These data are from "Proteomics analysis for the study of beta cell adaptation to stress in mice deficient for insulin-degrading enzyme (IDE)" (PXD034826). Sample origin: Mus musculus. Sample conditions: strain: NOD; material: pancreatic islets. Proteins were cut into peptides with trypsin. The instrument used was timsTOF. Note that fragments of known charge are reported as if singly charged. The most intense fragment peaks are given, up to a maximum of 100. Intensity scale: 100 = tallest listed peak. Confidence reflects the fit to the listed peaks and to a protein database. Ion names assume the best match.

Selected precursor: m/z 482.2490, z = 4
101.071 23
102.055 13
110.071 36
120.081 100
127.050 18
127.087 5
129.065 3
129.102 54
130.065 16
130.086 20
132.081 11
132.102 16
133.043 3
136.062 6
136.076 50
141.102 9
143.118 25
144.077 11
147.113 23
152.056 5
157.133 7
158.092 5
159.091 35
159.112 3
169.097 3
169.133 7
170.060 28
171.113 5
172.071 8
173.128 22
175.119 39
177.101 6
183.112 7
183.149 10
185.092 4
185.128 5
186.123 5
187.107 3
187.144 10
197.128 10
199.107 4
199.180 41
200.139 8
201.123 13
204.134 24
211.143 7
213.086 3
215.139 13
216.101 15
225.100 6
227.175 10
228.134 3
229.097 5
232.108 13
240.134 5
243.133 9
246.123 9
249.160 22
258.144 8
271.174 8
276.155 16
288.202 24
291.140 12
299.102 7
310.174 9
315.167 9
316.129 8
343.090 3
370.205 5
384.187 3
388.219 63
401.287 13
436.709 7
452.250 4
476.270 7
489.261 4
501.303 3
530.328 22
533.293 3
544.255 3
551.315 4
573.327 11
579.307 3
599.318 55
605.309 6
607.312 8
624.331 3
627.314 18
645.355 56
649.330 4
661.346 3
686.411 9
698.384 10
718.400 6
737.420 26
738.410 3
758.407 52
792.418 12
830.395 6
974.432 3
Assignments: a1 (101.071); immonium H (110.071); immonium F (120.081); b1 (129.065); a2 (158.092); y1 (175.119); y2-NH3 (271.174); y2 (288.202); b6^2 (315.167); y9^2 (544.255); y11^2 (649.330); y8 (974.432)
Putative peptide: (cam)-AGSLKDPLLDDHGDFIR (prob. 30%); alternatively AGSLK(cam)DPLLDDHGDFIR (prob. 5%)
Localization is not certain.